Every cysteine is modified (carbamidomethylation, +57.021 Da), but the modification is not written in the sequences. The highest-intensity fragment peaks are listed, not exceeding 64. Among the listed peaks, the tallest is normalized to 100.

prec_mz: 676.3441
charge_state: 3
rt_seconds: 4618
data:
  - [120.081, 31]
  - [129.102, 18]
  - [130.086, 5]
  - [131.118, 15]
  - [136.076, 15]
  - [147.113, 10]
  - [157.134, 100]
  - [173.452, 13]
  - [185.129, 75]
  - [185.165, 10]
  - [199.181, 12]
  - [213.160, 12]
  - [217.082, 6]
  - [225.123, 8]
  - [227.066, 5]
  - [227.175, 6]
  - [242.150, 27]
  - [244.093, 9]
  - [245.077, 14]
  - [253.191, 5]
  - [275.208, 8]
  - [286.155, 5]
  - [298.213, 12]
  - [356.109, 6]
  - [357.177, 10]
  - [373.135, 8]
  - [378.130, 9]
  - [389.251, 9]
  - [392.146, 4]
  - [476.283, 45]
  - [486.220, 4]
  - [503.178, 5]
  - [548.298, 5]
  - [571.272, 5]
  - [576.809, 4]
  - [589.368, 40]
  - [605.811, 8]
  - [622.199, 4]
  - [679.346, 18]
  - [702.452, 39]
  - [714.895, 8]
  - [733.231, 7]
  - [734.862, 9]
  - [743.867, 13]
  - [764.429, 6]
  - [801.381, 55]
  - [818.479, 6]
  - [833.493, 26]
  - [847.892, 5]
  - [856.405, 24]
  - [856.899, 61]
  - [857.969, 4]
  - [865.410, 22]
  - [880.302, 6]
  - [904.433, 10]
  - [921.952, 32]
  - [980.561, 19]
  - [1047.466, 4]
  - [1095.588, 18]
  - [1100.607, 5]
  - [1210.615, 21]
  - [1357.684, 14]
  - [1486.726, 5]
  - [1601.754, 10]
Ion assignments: y1 +K (147.113), y2 +K (275.208), y3 +N (389.251), y4 +S (476.283), y5 +L (589.368), y6 +L (702.452), y7 +M (833.493), y8 +F (980.561), y9 +D (1095.588), y9++ (548.298), y10 +D (1210.615), y10++ (605.811), y11 +F (1357.684), y11++ (679.346), y12 +E (1486.726), y12++ (743.867), y13 +D (1601.754), y13++ (801.381), y14++ +Q (865.410), y15++ +L (921.952), b2 +AL (185.129), b3 +L (298.213), b9 (1047.466), y1-H2O (129.102), y1-NH3 (130.086), y12-H2O++ (734.862), y14-H2O++ (856.405), y14-NH3++ (856.899), a2 (157.134), int. LL-CO (199.181), int. DE-CO (217.082), int. DE-H2O (227.066), int. LL (227.175), int. LQ (242.150), int. QD (244.093), int. DE (245.077), int. LQD (357.177), int. QDE (373.135), int. FDD (378.130), int. DEF (392.146), int. LQDE (486.220), immonium F (120.081)
Top hit: ALLQDEFDDFMLLSNKK, confident
Matched intensity: 84% | Neutral mass: 2026.010 Da | Residues the ladder does not order: A1-L2

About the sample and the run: Species in the dataset: Sulfurospirillum multivorans and Sulfurospirillum cavolei NBRC 109482. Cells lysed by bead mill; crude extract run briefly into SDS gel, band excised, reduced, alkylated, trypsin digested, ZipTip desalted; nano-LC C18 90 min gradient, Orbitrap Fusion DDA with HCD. Conditions of this sample: material: cells; extract: crude extract, short SDS gel cleanup. The proteins were cleaved with trypsin. Which instrument and fragmentation? Orbitrap Fusion and HCD.